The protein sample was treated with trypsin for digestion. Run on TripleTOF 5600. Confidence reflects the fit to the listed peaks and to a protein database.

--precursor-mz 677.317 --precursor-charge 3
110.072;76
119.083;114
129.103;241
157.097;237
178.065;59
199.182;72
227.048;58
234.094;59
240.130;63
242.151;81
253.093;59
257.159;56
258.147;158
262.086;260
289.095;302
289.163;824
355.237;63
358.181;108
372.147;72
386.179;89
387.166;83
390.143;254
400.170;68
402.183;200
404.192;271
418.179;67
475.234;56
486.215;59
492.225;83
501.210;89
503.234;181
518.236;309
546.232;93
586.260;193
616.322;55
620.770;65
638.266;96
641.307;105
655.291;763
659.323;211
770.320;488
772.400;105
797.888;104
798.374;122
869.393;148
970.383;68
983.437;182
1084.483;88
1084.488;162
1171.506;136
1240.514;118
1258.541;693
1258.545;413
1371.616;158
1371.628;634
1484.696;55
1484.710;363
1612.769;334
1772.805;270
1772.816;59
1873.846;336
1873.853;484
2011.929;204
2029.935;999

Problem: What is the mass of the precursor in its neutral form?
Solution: The calculation (m/z − 1.00728) × 3 returns 2028.929 Da.

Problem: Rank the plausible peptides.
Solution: GVTC[+57.0215]QLISSTNVDHNN[+0.9840]GGR (confident)

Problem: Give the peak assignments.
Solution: 289.16 (y3); 404.19 (y4); 518.24 (y5); 655.29 (y6); 770.32 (y7); 869.39 (y8); 983.44 (y9); 492.23 (y9²⁺); 1084.48 (y10); 1171.51 (y11); 586.26 (y11²⁺); 1258.54 (y12); 1371.63 (y13); 1484.71 (y14); 1612.77 (y15); 1772.81 (y16); 1873.85 (y17); 157.10 (b2); 258.15 (b3); 418.18 (b4); 546.23 (b5); 659.32 (b6); 772.40 (b7); 386.18 (y4-H2O); 387.17 (y4-NH3); 501.21 (y5-NH3); 638.27 (y6-NH3); 1240.51 (y12-H2O); 620.77 (y12-H2O²⁺); 797.89 (y15-H2O²⁺); 798.37 (y15-NH3²⁺); 240.13 (b3-H2O); 400.17 (b4-H2O); 641.31 (b6-H2O); 129.10 (a2); 2029.94 (parent); 234.09 (int. TC[+57.0215]-CO); 242.15 (int. QL); 253.09 (int. DH); 262.09 (int. TC[+57.0215]); 289.10 (int. C[+57.0215]Q); 355.24 (int. QLI); 390.14 (int. TC[+57.0215]Q); 402.18 (int. C[+57.0215]QL); 503.23 (int. TC[+57.0215]QL); 110.07 (H immonium)

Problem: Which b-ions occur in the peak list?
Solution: b2, b3, b4, b5, b6 and b7.

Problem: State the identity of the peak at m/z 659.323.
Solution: m/z 659.323: b6, the first 6 residues (GVTCQL), charge 1+.

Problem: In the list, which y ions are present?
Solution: y3, y4, y5, y6, y7, y8, y9, y10, y11, y12, y13, y14, y15, y16 and y17.

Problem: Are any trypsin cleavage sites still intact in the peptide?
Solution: No missed sites.